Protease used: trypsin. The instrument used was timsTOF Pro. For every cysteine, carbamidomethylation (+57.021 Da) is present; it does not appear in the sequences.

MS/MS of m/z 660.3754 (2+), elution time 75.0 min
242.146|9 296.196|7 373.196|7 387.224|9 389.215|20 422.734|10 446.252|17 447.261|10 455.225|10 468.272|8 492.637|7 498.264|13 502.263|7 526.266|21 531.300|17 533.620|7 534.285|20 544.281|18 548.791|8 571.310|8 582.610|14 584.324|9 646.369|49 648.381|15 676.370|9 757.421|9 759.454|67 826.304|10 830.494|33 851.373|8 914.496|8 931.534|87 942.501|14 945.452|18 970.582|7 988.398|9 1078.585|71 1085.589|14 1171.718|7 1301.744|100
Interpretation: QLFTAITVLDAK, probability 0.99
Modifications: none | Molecular formula: C61H102N14O18 | Precursor mass error: -10.1 ppm | Matched intensity: 53% | Observed mass: 1318.736 Da | Stretches of unproven order: Q1-L2, T7-V8, L9-K12
Assigned peaks:
b2 242.15
b3 389.22
y4 446.25
y10-NH3++ 531.30
b5-NH3 544.28
y6 646.37
b7-H2O 757.42
y7 759.45
y8 830.49
y9-NH3 914.50
y9 931.53
y10 1078.59
b10-NH3 1085.59